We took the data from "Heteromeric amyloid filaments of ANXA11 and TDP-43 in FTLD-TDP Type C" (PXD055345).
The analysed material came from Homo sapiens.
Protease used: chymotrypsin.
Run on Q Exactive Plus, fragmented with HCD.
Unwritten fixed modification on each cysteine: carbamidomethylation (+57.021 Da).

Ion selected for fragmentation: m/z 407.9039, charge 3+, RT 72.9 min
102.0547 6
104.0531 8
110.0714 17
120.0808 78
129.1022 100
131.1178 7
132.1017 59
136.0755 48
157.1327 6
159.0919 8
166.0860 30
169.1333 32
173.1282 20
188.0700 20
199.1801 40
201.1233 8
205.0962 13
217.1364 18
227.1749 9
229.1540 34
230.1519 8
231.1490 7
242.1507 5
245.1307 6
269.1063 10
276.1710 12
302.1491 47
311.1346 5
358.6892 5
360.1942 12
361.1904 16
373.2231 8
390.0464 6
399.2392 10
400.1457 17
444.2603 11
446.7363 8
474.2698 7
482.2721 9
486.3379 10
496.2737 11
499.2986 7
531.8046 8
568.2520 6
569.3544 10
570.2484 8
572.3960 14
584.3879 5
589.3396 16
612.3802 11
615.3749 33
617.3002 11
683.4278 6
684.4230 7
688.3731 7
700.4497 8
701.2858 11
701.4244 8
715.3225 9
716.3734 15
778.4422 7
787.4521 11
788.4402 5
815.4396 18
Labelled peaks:
- y1, 132.1017
- y4, 486.3379
- y5, 615.3749
- y6, 778.4422
- b2, 276.1710
- b3, 373.2231
- b4, 444.2603
- b7^2+, 446.7363
- b8^2+, 496.2737
- int(PAYER), 617.3002
- int(PAYERV), 716.3734
- imm E, 102.0547
- imm F, 120.0808
- imm Y, 136.0755
Candidate: KFPAYERVVL
Confidence in the match: very strong, 99%
Modifications: none
Elemental formula: C59H92N14O14
Theoretical neutral mass: 1220.6917 Da
Share of listed intensity explained: 31%
Bond coverage: 8 of 9
Neutral mass: 1220.690 Da
Order not shown by the fragments: K1-F2